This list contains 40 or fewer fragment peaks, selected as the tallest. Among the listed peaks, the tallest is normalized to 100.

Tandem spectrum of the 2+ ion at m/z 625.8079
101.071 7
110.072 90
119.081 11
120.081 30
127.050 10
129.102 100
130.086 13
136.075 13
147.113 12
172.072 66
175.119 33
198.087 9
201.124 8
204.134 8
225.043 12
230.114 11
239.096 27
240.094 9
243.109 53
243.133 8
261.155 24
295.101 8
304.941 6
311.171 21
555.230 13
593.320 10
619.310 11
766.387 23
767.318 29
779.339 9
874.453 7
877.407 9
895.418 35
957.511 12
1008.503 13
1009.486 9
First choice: GNALEFSRN(+0.98)GGK, 95%
PTMs: deamidation on N9
Formula: C52H83N17O19
Intensity explained: 51%
Bond coverage: 8 of 11
Precursor neutral mass: 1249.601 Da
Residues whose order the peaks leave open: G1-N2, S7-N9
Peak annotations: 129.102 = y1-18, 172.072 = b2, 243.109 = b3, 895.418 = y8, 120.081 = imm F, 261.155 = y3, 766.387 = y7, 130.086 = y1-17, 1008.503 = y9, 147.113 = y1, 619.310 = y6, 877.407 = y8-18, 204.134 = y2

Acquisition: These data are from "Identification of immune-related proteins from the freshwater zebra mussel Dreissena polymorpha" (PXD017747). Organism of origin: Dreissena polymorpha. Proteins were cut into peptides with trypsin. Instrument used: Q Exactive HF.